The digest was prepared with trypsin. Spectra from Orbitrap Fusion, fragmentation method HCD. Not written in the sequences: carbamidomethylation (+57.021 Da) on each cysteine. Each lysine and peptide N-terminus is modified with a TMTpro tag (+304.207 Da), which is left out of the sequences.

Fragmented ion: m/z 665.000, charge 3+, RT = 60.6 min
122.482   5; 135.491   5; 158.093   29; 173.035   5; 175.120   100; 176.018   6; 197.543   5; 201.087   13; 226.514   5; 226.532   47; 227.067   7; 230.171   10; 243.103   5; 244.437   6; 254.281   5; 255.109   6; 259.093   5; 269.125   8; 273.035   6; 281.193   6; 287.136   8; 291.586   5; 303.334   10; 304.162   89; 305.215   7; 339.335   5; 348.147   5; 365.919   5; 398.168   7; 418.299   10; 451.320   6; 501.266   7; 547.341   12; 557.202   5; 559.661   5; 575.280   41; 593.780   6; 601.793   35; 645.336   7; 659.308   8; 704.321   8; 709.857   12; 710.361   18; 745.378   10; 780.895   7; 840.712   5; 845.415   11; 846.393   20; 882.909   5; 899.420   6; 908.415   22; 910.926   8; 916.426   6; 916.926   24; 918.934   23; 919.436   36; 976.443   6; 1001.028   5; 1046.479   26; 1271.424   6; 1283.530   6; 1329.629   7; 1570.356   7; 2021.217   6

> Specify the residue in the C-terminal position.
It is arginine (R).

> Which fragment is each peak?
158.093 (y1-NH3) | 175.120 (y1) | 201.087 (internal AE) | 259.093 (internal EE) | 287.136 (y2-NH3) | 304.162 (y2) | 305.215 (cleaved tag) | 418.299 (b1) | 501.266 (b6-NH3++) | 547.341 (b2) | 575.280 (y5) | 601.793 (y11++) | 645.336 (b9++) | 659.308 (y12++) | 704.321 (y6) | 709.857 (b10++) | 710.361 (b10++ isotope) | 745.378 (b11++) | 780.895 (b12++) | 845.415 (b13++) | 846.393 (y8) | 1046.479 (y10)

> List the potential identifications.
LEEDRAEAAEAAEER - confident

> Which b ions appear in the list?
b1, b2, b9, b10, b11, b12 and b13.

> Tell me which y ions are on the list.
y1, y2, y5, y6, y8, y10, y11 and y12.